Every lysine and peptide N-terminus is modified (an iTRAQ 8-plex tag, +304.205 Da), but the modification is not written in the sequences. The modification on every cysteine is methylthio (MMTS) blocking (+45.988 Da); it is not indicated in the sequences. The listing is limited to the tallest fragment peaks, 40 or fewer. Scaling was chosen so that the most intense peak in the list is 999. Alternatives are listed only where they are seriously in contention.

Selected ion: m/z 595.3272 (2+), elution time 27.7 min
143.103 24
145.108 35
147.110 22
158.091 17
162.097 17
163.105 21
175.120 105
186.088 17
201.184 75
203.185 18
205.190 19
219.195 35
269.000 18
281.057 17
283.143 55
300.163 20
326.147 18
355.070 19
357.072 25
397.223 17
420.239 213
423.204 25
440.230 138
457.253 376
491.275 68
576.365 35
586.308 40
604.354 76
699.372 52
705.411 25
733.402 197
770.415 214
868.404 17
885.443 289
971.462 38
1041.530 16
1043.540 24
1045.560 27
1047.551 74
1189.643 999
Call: DALEPGQR
Reliability: near certain, 99%
Other possibilities: n/a
Modifications: only the fixed ones | Monoisotopic mass: 1188.6406 Da | Precursor error: -0.6 ppm | Taxon: Homo sapiens | Observed mass: 1188.640 Da | Residues the ladder does not order: P5-Q7
Ions assigned:
- prec, 1189.643
- y4, 457.253
- y7, 770.415
- b1, 420.239
- b4, 733.402
- y4-NH3, 440.230
- y1, 175.120
- b3, 604.354
- b2, 491.275
- y6, 699.372
- a3, 576.365
- a4, 705.411
- int(GQ), 186.088
- y1-NH3, 158.091

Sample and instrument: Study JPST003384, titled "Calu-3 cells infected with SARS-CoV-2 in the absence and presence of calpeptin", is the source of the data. Species sampled: Homo sapiens. Protease used: trypsin. The instrument was TripleTOF 5600.